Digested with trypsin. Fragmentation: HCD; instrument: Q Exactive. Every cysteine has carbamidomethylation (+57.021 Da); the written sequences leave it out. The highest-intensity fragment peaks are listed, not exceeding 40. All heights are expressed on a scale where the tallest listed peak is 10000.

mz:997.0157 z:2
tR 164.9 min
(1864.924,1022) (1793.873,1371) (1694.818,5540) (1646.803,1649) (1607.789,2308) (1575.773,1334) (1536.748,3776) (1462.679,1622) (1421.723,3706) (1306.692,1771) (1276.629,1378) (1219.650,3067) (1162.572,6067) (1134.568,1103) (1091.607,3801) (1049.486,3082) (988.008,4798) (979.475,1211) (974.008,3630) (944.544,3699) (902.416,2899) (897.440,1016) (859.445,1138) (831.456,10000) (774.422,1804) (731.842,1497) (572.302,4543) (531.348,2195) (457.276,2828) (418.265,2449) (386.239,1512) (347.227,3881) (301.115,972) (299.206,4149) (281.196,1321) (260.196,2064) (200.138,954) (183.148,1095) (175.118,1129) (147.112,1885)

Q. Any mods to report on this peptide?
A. Yes, as follows: formylation on S7.

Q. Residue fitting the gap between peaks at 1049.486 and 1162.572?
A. Delta = 113.086; match: leucine or isoleucine (L/I) (residue mass 113.084).

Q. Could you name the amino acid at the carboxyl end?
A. Residue: lysine (K).

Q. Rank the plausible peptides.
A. KAVSADS(+27.99)SGAFIGGGELASLK
Probability correct: 0.85
Other candidates: something unlisted 0.15

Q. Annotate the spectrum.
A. 831.456 (y9); 1162.572 (b12); 1694.818 (y18); 988.008 (precursor-H2O 2+); 572.302 (b6); 299.206 (b3); 347.227 (y3); 1091.607 (y11); 1536.748 (y16); 1421.723 (y15); 944.544 (y10); 1049.486 (b11); 902.416 (b10); 457.276 (b5); 418.265 (y4); 1607.789 (y17); 531.348 (y5); 260.196 (y2); 147.112 (y1); 1306.692 (y14); 1646.803 (b18); 1462.679 (b16); 386.239 (b4); 731.842 (b16 2+); 1793.873 (y19); 1575.773 (b17); 281.196 (b3-H2O); 1864.924 (y20); 897.440 (y19 2+); 301.115 (int(GGGE)); 200.138 (b2)